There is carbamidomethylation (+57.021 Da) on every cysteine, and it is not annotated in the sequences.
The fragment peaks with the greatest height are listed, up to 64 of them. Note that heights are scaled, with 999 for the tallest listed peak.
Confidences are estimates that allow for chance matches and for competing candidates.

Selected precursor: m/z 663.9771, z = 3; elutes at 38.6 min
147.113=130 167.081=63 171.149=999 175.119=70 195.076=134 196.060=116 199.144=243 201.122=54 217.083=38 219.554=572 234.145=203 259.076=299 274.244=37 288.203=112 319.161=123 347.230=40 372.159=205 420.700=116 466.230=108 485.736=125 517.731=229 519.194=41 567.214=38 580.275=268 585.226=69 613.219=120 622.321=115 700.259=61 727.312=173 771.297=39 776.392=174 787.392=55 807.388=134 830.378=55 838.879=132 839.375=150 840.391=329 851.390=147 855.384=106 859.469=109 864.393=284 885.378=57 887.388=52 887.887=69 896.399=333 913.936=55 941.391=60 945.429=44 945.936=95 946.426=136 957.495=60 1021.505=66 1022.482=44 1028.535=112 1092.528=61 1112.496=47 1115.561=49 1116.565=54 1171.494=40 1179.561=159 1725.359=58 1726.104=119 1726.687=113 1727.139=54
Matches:
  VVDSGTDHSAGINDM(ox)QLSK (0.99)
PTMs: oxidation on M15; Elemental formula: C80H132N24O33S; Monoisotopic mass: 1988.9109 Da; Mass error: -0.7 ppm; Explained intensity: 43%; Backbone bonds with an ion: 11 of 18; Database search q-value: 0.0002; Protein match: Eukaryotic translation initiation factor 3 subunit I (eIF3i, O02195); Observed mass: 1988.909 Da; Order taken from the database: S4-H8, G11-I12, N13-D14, M15-Q16
Fragment annotation: 147.11 y_1; 234.15 y_2; 347.23 y_3; 622.32 y_5; 851.39 y_7; 1021.51 y_9; 1092.53 y_10; 1179.56 y_11; 838.88 y_16++; 896.40 y_17++; 945.94 y_18++; 199.14 b_2; 787.39 y_7-CH4SO; 957.50 y_9-CH4SO; 1028.54 y_10-CH4SO; 1115.56 y_11-CH4SO; 830.38 y_16-NH3++; 864.39 y_17-CH4SO++; 887.39 y_17-H2O++; 887.89 y_17-NH3++; 171.15 a_2; 839.38 y_16++ M+1; 1116.57 y_11-CH4SO M+1

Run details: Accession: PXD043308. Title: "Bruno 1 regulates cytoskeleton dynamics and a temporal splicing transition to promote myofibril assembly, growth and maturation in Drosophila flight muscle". This sample is of Drosophila melanogaster origin. Digestion: trypsin. Which instrument and fragmentation? Q Exactive HF and HCD.